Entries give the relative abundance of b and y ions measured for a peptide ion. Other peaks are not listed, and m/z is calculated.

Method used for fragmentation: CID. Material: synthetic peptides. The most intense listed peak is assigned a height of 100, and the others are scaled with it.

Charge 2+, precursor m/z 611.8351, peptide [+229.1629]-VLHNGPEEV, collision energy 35
329.239 (3.0) b1
347.216 (2.0) b4(2+)
375.727 (3.0) b5(2+)
376.171 (2.0) y3
424.253 (4.0) b6(2+)
442.323 (6.0) b2
473.224 (8.0) y4
488.774 (32.0) b7(2+)
530.246 (8.0) y5
553.296 (100.0) b8(2+)
579.382 (25.0) b3
644.289 (5.0) y6
693.424 (12.0) b4
750.446 (12.0) b5
781.348 (2.0) y7
894.432 (1.0) y8
976.541 (2.0) b7

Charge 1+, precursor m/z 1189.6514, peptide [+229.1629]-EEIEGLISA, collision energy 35
359.213 (2.0) b1
460.277 (3.0) y5
488.255 (16.0) b2
601.339 (14.0) b3
702.403 (4.0) y7
730.382 (31.0) b4
787.404 (41.0) b5
900.488 (98.0) b6
1013.572 (100.0) b7
1100.604 (36.0) b8

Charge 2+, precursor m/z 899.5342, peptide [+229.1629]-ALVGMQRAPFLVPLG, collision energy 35
286.176 (4.0) y3
301.207 (2.0) b1
414.291 (5.0) b2
493.294 (1.0) b7(2+)
513.360 (5.0) b3
528.813 (2.0) b8(2+)
570.381 (3.0) b4
650.873 (11.0) b10(2+)
701.422 (1.0) b5
707.416 (50.0) b11(2+)
742.450 (6.0) y7
756.950 (100.0) b12(2+)
805.476 (8.0) b13(2+)
813.487 (2.0) y8
829.480 (2.0) b6
862.018 (18.0) b14(2+)
969.588 (1.0) y9
985.581 (2.0) b7
1056.619 (4.0) b8
1097.647 (1.0) y10
1228.687 (1.0) y11
1285.708 (7.0) y12
1300.740 (1.0) b10
1384.777 (3.0) y13
1413.824 (4.0) b11
1497.861 (2.0) y14
1512.892 (21.0) b12

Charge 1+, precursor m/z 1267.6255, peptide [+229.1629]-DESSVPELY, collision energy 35
474.240 (9.0) b2
521.261 (2.0) y4
561.272 (11.0) b3
620.329 (11.0) y5
648.304 (40.0) b4
747.372 (100.0) b5
844.425 (2.0) b6
973.468 (28.0) b7
1086.552 (41.0) b8

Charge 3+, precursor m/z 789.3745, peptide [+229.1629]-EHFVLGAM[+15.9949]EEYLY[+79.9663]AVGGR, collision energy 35
230.137 (6.0) y5(2+)
232.140 (1.0) y2
248.639 (5.0) b2(2+)
289.162 (18.0) y3
322.174 (5.0) b3(2+)
351.652 (2.0) y6(2+)
359.213 (5.0) b1
371.708 (10.0) b4(2+)
388.230 (10.0) y4
408.194 (3.0) y7(2+)
428.250 (9.0) b5(2+)
456.761 (24.0) b6(2+)
459.267 (19.0) y5
489.726 (10.0) y8(2+)
492.279 (8.0) b7(2+)
496.272 (11.0) b2
554.247 (2.0) y9(2+)
565.797 (30.0) b8(2+)
618.768 (8.0) y10(2+)
630.318 (27.0) b9(2+)
643.340 (16.0) b3
692.286 (12.0) y11(2+)
694.840 (100.0) b10(2+)
702.297 (59.0) y6
727.805 (16.0) y12(2+)
742.409 (47.0) b4
756.315 (79.0) y13(2+)
776.371 (30.0) b11(2+)
812.857 (14.0) y14(2+)
815.381 (45.0) y7
832.913 (24.0) b12(2+)
855.493 (35.0) b5
862.392 (5.0) y15(2+)
912.514 (15.0) b6
935.926 (3.0) y16(2+)
954.428 (55.0) b13(2+)
978.444 (70.0) y8
983.551 (23.0) b7
989.947 (39.0) b14(2+)
1004.455 (5.0) y17(2+)
1039.481 (39.0) b15(2+)
1067.992 (29.0) b16(2+)
1096.502 (11.0) b17(2+)
1107.487 (17.0) y9
1130.587 (6.0) b8
1236.530 (9.0) y10
1259.629 (2.0) b9
1383.565 (6.0) y11
1388.672 (4.0) b10
1454.602 (1.0) y12
1511.624 (3.0) y13
1551.735 (2.0) b11

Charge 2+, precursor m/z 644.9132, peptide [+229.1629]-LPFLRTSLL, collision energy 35
343.254 (25.0) b1
428.784 (5.0) b5(2+)
479.308 (1.0) b6(2+)
522.824 (4.0) b7(2+)
579.366 (10.0) b8(2+)
587.375 (8.0) b3
589.367 (3.0) y5
700.460 (6.0) b4
702.451 (2.0) y6
849.519 (2.0) y7
946.572 (100.0) y8

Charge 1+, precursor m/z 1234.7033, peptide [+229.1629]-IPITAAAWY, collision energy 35
343.254 (1.0) b1
440.307 (2.0) b2
553.391 (9.0) b3
654.439 (12.0) b4
725.476 (24.0) b5
795.404 (1.0) y7
796.513 (50.0) b6
867.550 (100.0) b7
892.456 (19.0) y8
1053.629 (72.0) b8

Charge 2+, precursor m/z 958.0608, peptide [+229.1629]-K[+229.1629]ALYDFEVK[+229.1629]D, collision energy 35
491.303 (14.0) y2
525.323 (6.0) b5(2+)
587.428 (29.0) b1
590.371 (21.0) y3
598.858 (1.0) b6(2+)
658.465 (15.0) b2
663.379 (8.0) b7(2+)
712.913 (4.0) b8(2+)
719.414 (6.0) y4
771.549 (17.0) b3
866.482 (80.0) y5
891.542 (64.0) b9(2+)
934.613 (11.0) b4
981.509 (12.0) y6
1049.640 (100.0) b5
1144.572 (17.0) y7
1196.708 (9.0) b6
1257.656 (11.0) y8
1325.751 (28.0) b7
1328.694 (24.0) y9
1424.819 (16.0) b8

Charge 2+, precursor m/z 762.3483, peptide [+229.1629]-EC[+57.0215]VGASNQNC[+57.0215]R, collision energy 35
335.150 (10.3) y2
346.151 (10.3) y5(2+)
359.213 (51.7) b1
389.667 (3.4) y6(2+)
449.193 (20.7) y3
503.230 (6.9) y9(2+)
519.243 (68.9) b2
577.251 (44.8) y4
618.312 (68.9) b3
675.333 (79.3) b4
691.294 (24.1) y5
746.370 (100.0) b5
778.326 (10.3) y6
833.402 (51.7) b6
849.363 (13.8) y7
906.385 (62.1) y8
947.445 (34.5) b7
1005.453 (13.8) y9
1075.504 (34.5) b8
1165.484 (37.9) y10
1189.547 (24.1) b9
1349.578 (17.2) b10

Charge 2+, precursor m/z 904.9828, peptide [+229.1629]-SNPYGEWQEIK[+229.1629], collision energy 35
317.202 (13.0) b1
376.276 (58.0) y1
431.245 (56.0) b2
489.360 (51.0) y2
528.298 (9.0) b3
618.402 (30.0) y3
689.864 (11.0) y9(2+)
691.361 (28.0) b4
746.461 (32.0) y4
748.383 (19.0) b5
877.425 (69.0) b6
932.540 (67.0) y5
1061.583 (13.0) y6
1063.505 (24.0) b7
1118.604 (50.0) y7
1191.563 (24.0) b8
1281.668 (11.0) y8
1320.606 (60.0) b9
1378.720 (100.0) y9
1433.690 (47.0) b10
1492.763 (23.0) y10

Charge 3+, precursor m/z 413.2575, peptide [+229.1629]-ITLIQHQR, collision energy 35
175.119 (9.0) y1
220.622 (12.0) y3(2+)
284.651 (3.0) y4(2+)
303.178 (20.0) y2
341.193 (9.0) y5(2+)
343.254 (2.0) b1
440.236 (66.0) y3
444.302 (14.0) b2
448.259 (1.0) y7(2+)
468.297 (10.0) b6(2+)
532.327 (10.0) b7(2+)
557.386 (100.0) b3
568.295 (62.0) y4
670.470 (31.0) b4
681.379 (5.0) y5
798.529 (12.0) b5

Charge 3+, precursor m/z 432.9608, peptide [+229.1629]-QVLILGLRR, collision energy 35
175.119 (18.0) y1
251.166 (4.0) y4(2+)
307.708 (12.0) y5(2+)
331.220 (2.0) y2
358.229 (9.0) b1
364.250 (6.0) y6(2+)
420.793 (4.0) y7(2+)
444.304 (3.0) y3
457.297 (31.0) b2
470.327 (5.0) y8(2+)
501.326 (23.0) y4
561.882 (49.0) b8(2+)
570.381 (100.0) b3
614.410 (13.0) y5
683.465 (32.0) b4
727.494 (3.0) y6
796.549 (2.0) b5
853.571 (2.0) b6
966.655 (2.0) b7

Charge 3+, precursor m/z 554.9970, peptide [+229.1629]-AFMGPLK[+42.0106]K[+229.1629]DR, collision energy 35
175.119 (7.0) y1
301.207 (4.0) b1
409.258 (1.0) y4(2+)
448.276 (6.0) b2
514.327 (2.0) y6(2+)
542.837 (3.0) y7(2+)
579.316 (5.0) b3
608.358 (6.0) y8(2+)
636.338 (13.0) b4
681.892 (8.0) y9(2+)
687.423 (14.0) b8(2+)
744.936 (100.0) b9(2+)
846.474 (2.0) b6
1016.580 (1.0) b7
1084.668 (1.0) y7